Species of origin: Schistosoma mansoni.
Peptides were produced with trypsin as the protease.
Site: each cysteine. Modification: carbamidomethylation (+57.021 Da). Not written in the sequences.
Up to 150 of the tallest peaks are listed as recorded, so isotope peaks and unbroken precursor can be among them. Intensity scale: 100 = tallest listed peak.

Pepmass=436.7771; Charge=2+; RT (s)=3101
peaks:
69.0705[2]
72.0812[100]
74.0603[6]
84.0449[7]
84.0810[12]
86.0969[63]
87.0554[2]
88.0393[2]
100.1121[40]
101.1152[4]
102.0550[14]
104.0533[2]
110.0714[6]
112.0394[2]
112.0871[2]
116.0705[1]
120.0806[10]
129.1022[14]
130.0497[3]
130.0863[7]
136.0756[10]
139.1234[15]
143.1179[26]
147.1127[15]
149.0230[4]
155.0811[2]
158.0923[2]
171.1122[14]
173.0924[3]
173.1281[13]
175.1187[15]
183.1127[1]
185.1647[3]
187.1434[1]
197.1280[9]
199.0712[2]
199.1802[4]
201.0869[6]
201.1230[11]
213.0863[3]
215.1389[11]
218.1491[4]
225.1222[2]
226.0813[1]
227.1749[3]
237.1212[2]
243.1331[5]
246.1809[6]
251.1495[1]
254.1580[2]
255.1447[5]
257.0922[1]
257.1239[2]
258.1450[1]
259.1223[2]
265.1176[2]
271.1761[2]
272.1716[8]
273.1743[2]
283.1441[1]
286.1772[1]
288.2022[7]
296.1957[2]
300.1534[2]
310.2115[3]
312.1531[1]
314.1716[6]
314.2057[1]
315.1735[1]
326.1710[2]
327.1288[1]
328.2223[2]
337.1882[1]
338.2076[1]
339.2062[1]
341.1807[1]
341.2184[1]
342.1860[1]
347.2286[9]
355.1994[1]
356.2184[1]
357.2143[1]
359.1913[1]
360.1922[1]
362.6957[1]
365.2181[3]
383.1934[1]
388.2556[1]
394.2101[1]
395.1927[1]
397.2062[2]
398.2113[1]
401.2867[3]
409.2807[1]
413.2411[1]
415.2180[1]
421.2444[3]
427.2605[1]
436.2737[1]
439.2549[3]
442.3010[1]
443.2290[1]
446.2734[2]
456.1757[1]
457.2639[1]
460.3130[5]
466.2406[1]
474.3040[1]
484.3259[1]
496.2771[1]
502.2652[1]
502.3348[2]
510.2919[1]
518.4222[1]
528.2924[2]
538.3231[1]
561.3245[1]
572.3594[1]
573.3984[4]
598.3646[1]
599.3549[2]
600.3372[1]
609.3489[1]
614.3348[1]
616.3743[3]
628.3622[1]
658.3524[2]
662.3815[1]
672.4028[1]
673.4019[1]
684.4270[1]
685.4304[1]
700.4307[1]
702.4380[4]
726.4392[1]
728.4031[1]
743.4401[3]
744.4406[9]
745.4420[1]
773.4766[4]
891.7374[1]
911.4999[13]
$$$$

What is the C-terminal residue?
Lysine [K].

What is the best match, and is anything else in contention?
VAEILTVK (0.99)

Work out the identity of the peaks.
[(72.0812, "immonium V"), (74.0603, "immonium T"), (84.0449, "immonium E-H2O"), (84.0810, "immonium K-NH3"), (86.0969, "immonium L/I"), (102.0550, "immonium E"), (129.1022, "y1-H2O"), (130.0863, "y1-NH3"), (143.1179, "a2"), (147.1127, "y1"), (171.1122, "b2"), (173.0924, "internal-AE-CO"), (173.1281, "internal-TV-CO"), (183.1127, "internal-TV-H2O"), (187.1434, "internal-LT-CO"), (197.1280, "internal-LT-H2O"), (199.1802, "internal-IL-CO"), (201.0869, "internal-AE"), (201.1230, "internal-TV"), (215.1389, "internal-LT"), (225.1222, "internal-EI-H2O"), (227.1749, "internal-IL"), (243.1331, "internal-EI"), (246.1809, "y2"), (296.1957, "internal-LTV-H2O"), (300.1534, "b3"), (310.2115, "internal-ILT-H2O"), (314.1716, "internal-AEI"), (314.2057, "internal-LTV"), (315.1735, "internal-AEI isotope"), (328.2223, "internal-ILT"), (338.2076, "internal-EIL-H2O"), (347.2286, "y3"), (356.2184, "internal-EIL"), (413.2411, "b4"), (442.3010, "y4-H2O"), (457.2639, "internal-EILT"), (460.3130, "y4"), (573.3984, "y5"), (684.4270, "y6-H2O"), (685.4304, "y6-H2O isotope"), (702.4380, "y6"), (726.4392, "b7"), (773.4766, "y7")]

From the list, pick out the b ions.
b2, b3, b4 and b7.

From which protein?
Aconitate hydratase, mitochondrial (A0A3Q0KGR3), residues 244 to 251.